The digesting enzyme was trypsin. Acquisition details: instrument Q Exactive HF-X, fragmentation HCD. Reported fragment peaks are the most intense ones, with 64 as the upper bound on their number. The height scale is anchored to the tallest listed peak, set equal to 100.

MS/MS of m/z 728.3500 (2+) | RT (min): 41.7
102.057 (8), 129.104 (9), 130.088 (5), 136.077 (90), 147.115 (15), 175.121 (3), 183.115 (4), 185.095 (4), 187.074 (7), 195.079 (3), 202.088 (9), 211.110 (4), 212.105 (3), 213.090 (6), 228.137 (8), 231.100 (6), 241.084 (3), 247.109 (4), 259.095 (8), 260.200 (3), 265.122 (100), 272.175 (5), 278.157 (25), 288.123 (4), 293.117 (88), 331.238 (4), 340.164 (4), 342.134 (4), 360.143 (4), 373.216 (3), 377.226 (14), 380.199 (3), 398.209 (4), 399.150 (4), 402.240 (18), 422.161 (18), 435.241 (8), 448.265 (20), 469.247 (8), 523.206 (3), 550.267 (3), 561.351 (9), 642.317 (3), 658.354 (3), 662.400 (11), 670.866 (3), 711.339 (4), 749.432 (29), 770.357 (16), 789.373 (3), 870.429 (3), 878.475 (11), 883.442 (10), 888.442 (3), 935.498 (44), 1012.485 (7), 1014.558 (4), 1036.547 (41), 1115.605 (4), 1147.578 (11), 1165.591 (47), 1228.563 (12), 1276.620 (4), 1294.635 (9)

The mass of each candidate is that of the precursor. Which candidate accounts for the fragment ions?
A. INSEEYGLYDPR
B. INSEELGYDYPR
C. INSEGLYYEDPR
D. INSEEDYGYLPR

Answer: B (INSEELGYDYPR). Matched b and y ions per candidate: 7 for A, 9 for B, 5 for C and 6 for D.

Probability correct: 99%
Identified fragments:
- imm(E), 102.06
- imm(Y), 136.08
- y_1, 175.12
- b_2-NH3, 211.11
- b_2, 228.14
- y_2, 272.18
- y_3, 435.24
- y_4, 550.27
- y_6, 770.36
- y_7, 883.44
- y_8, 1012.49
- y_10, 1228.56
Looks chimeric with: NPQTGAEIEIPASK [z=2] - y_1 147.12, b_2 212.11, b_3 340.16, y_4 402.24, y_10 1014.56, y_11 1115.61